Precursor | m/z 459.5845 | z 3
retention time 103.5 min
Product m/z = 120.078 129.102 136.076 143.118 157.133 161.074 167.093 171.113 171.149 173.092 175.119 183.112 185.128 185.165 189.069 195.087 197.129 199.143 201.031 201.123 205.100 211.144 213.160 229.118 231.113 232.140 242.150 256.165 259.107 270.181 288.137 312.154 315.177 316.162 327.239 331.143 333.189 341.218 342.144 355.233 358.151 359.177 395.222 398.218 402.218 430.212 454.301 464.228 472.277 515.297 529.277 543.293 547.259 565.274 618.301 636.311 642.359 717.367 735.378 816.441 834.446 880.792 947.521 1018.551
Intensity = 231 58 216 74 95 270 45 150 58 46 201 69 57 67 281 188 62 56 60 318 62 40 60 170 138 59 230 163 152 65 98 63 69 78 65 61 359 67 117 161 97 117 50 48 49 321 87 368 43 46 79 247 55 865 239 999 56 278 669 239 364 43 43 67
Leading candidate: GMVAAIVVATMTGR, 0.99
Chemical formula: C58H105N17O17S2
Monoisotopic mass: 1375.7316 Da
Share of listed intensity explained: 75%
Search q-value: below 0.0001
Order not shown by the fragments: G1-M2
Peak identities: 143.118 is internal VA-CO; 157.133 is internal AI-CO; 161.074 is a2; 171.113 is internal VA; 171.149 is internal VV-CO; 173.092 is internal AT; 175.119 is y1; 185.128 is internal AI; 185.165 is internal IV-CO; 189.069 is b2; 199.143 is internal VV; 213.160 is internal IV; 232.140 is y2; 242.150 is internal VAA; 256.165 is internal AAI; 270.181 is internal VVA; 288.137 is b3; 315.177 is y3-H2O; 316.162 is y3-NH3; 333.189 is y3; 355.233 is internal VAAI; 359.177 is b4; 402.218 is a5; 430.212 is b5; 464.228 is y4; 515.297 is a6; 543.293 is b6; 547.259 is y5-H2O; 565.274 is y5; 618.301 is y6-H2O; 636.311 is y6; 642.359 is b7; 717.367 is y7-H2O; 735.378 is y7; 816.441 is y8-H2O; 834.446 is y8; 947.521 is y9; 1018.551 is y10

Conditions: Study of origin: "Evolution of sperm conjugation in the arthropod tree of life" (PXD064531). The study traces how sperm conjugation evolved across arthropods and uses comparative proteomics of spermatostyles (sperm conjugate structures) from true bugs to test for molecular convergence with beetles. Spermatostyles pooled from several males were prepared in two replicate samples per species, each split into four gel slices. Conditions of this sample: organism: Cuerna striata; material: spermatostyles (pooled from several males); extract: SDS-PAGE gel slice, in-gel tryptic digest; fraction: gel slice 3. Digestion: trypsin. What were the spectra measured on? Orbitrap Fusion Lumos.